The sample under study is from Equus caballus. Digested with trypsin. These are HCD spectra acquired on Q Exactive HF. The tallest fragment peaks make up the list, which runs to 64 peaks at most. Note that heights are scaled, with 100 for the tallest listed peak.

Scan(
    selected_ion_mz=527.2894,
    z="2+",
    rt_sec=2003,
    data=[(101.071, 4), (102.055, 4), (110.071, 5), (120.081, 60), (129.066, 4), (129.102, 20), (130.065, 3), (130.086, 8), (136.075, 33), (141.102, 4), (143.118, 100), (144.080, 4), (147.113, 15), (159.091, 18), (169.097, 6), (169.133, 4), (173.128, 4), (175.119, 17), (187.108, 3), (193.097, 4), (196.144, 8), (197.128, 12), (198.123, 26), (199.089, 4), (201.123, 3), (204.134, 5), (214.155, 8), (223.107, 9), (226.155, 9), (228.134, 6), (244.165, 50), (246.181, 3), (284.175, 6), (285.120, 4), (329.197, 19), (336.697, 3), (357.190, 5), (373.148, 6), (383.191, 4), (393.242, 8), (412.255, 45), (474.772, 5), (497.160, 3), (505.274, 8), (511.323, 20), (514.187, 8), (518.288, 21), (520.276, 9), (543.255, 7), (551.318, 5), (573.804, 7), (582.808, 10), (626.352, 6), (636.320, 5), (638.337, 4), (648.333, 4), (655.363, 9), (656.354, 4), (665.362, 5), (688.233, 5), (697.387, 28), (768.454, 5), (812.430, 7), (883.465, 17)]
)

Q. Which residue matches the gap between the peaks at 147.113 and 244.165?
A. It works out to 97.052, which fits proline (P) (residue mass 97.053).

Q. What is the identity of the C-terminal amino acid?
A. Lysine, i.e. K.

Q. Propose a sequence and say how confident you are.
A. (cam)-IWADVPAPK
Match probability: 90%

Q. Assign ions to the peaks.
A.
y1-H2O	129.10
y1-NH3	130.09
internal PA-CO	141.10
a1	143.12
y1	147.11
imm. W	159.09
internal PA	169.10
internal VP-CO	169.13
internal VP	197.13
y2-H2O	226.16
y2	244.17
a2	329.20
b2	357.19
internal WAD	373.15
internal ADVP	383.19
y4	412.26
y5	511.32
precursor-H2O 2+	518.29
b4	543.26
y6	626.35
y7	697.39
y8	883.47

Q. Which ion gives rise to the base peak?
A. The peak at m/z 143.118 comes from a1, that is, the first residue (I), charge 1+, minus CO.

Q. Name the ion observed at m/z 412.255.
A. Peak at m/z 412.255, assigned y4: the last 4 residues (PAPK), charge 1+.

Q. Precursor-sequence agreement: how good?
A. The calculated m/z equals 527.2900; accordingly, the error equals -1.2 ppm.

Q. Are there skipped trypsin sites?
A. None present.